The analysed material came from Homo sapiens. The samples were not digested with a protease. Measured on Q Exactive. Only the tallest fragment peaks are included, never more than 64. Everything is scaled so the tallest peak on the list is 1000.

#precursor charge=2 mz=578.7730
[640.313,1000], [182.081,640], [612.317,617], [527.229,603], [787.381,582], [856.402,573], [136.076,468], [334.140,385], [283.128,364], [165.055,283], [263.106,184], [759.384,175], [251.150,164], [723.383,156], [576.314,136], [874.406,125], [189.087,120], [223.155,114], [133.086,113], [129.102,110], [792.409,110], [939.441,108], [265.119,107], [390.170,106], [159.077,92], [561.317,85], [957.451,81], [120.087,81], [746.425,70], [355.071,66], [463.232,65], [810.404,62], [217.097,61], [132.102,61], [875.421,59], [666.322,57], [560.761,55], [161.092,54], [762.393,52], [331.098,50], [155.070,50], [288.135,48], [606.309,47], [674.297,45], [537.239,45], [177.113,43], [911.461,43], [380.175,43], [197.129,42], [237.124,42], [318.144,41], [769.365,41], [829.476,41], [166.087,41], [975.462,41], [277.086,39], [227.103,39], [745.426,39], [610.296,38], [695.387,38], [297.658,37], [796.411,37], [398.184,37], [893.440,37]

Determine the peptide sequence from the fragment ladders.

The precursor m/z of 578.7730 at charge 2+ translates to a neutral mass of 1155.531 Da.

b series, read from the N-terminus, beginning at a proton (1.007):
b2 251.150: +250.143 = possibly H + L/I
b3 398.184: +147.034 = M(+15.99)
b4 527.229: +129.045 = E
b5 640.313: +113.084 = L/I
b6 787.381: +147.068 = F
b7 874.406: +87.025 = S
b8 975.462: +101.056 = T
Gap from the last b ion to MH+ - H2O: 163.07 = Y

So far the sequence reads [250.143]M[Oxidation]ELFSTY, with masses in place of the unread parts. L is written for L/I.

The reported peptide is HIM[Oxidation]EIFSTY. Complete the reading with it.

250.143: HI, 250.143 by calculation
Peptide mass: 1155.527 Da (calculated).

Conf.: 0.99
Annotated peaks:
* 136.076 = imm. Y
* 161.092 = int. ST-CO
* 182.081 = y1
* 189.087 = int. ST
* 223.155 = a2
* 251.150 = b2
* 265.119 = y2-H2O
* 277.086 = int. M[Oxidation]E
* 283.128 = y2
* 380.175 = b3-H2O
* 390.170 = int. IM[Oxidation]E
* 398.184 = b3
* 463.232 = b4-CH4SO
* 527.229 = b4
* 537.239 = int. M[Oxidation]EIF
* 576.314 = b5-CH4SO
* 612.317 = a5
* 640.313 = b5
* 723.383 = b6-CH4SO
* 759.384 = a6
* 769.365 = b6-H2O
* 787.381 = b6
* 856.402 = b7-H2O
* 874.406 = b7
* 911.461 = b8-CH4SO
* 957.451 = b8-H2O
* 975.462 = b8